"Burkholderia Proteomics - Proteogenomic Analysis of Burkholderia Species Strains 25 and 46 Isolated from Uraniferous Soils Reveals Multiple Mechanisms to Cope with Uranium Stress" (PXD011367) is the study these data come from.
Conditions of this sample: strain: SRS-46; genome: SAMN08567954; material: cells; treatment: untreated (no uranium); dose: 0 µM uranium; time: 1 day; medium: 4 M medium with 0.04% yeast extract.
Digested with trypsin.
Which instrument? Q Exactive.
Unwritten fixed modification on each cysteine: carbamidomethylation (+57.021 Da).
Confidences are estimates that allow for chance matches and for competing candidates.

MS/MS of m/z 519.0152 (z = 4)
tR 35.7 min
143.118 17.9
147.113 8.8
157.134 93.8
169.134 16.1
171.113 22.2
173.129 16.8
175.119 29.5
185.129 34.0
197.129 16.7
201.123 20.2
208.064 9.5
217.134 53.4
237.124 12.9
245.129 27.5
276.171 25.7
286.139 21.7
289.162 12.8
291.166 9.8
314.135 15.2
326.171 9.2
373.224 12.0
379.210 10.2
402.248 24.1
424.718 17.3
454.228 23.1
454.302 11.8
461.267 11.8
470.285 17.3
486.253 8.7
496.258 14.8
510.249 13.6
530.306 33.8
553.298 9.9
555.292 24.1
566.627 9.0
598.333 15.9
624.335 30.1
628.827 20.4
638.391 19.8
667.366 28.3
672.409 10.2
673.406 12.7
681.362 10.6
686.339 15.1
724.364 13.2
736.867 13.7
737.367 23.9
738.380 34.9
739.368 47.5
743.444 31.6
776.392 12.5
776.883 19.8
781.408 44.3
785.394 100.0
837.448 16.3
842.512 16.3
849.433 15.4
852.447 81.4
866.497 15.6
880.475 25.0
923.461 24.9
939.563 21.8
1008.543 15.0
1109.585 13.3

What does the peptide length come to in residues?
A total of 17 residues.

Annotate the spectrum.
y1+ 175.119, y2+ 289.162, y3+ 402.248, y4+ 530.306, y5+ 667.366, y6+ 781.408, y7+ 880.475, y8+ 1008.543, y9+ 1109.585, y9++ 555.292, y10++ 628.827, y11++ 686.339, y12++ 736.867, y13++ 785.394, y14++ 849.433, y14+++ 566.627, y8-NH3++ 496.258, y13-H2O++ 776.392, y13-NH3++ 776.883, b4-H2O+ 486.253, int(PTD) 314.135, int(PFK) 373.224, int(HQI) 379.210, y12++ isotope 737.367

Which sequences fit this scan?
MPFKPTDFTQVNHQINR
Estimated probability: 99%
Other contenders: none